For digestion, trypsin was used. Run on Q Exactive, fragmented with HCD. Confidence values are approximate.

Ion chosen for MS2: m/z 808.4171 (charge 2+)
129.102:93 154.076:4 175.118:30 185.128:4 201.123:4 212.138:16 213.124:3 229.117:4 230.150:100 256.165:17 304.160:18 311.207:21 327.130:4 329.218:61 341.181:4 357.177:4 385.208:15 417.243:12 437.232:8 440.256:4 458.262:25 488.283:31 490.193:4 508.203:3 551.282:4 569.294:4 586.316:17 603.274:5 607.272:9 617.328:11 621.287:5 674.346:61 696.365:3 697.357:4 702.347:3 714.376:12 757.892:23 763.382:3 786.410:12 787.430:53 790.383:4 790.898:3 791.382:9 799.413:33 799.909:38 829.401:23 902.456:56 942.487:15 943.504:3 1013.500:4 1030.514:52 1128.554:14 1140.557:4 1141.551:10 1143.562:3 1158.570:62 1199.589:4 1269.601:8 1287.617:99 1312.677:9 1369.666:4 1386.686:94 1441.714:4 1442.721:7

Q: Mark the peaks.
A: 175.12 -> y1 +R | 304.16 -> y2 +E | 417.24 -> y3 +I | 488.28 -> y4 +A | 617.33 -> y5 +E | 674.35 -> y6 +G | 787.43 -> y7 +L | 902.46 -> y8 +D | 1030.51 -> y9 +Q | 1158.57 -> y10 +Q | 1287.62 -> y11 +E | 1386.69 -> y12 +V | 757.89 -> y13(2+) +K | 230.15 -> b2 +TK | 329.22 -> b3 +V | 458.26 -> b4 +E | 586.32 -> b5 +Q | 714.38 -> b6 +Q | 829.40 -> b7 +D | 942.49 -> b8 +L | 1128.55 -> b10 +GE | 1199.59 -> b11 +A | 1312.68 -> b12 +I | 1441.71 -> b13 +E | 1140.56 -> y10-H2O | 1141.55 -> y10-NH3 | 1269.60 -> y11-H2O | 1369.67 -> y12-NH3 | 212.14 -> b2-H2O | 213.12 -> b2-NH3 | 311.21 -> b3-H2O | 569.29 -> b5-NH3 | 696.37 -> b6-H2O | 697.36 -> b6-NH3 | 799.41 -> parent-H2O(2+) | 799.91 -> parent-NH3(2+) | 185.13 -> internal-AI | 201.12 -> internal-VE-CO | 229.12 -> internal-VE | 357.18 -> internal-VEQ

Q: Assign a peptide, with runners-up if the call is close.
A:
#1 TKVEQQDLGEAIER (confidence 99%)

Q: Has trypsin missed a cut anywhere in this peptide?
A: Missed cleavage count: 1; located after K2.

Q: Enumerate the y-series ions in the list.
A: y1, y2, y3, y4, y5, y6, y7, y8, y9, y10, y11, y12 and y13.

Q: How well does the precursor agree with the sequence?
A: Error in ppm: -1.0 (calculated m/z 808.4179).

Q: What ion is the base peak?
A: The ion at m/z 230.150 is b2, corresponding to the first 2 residues (TK), charge 1+.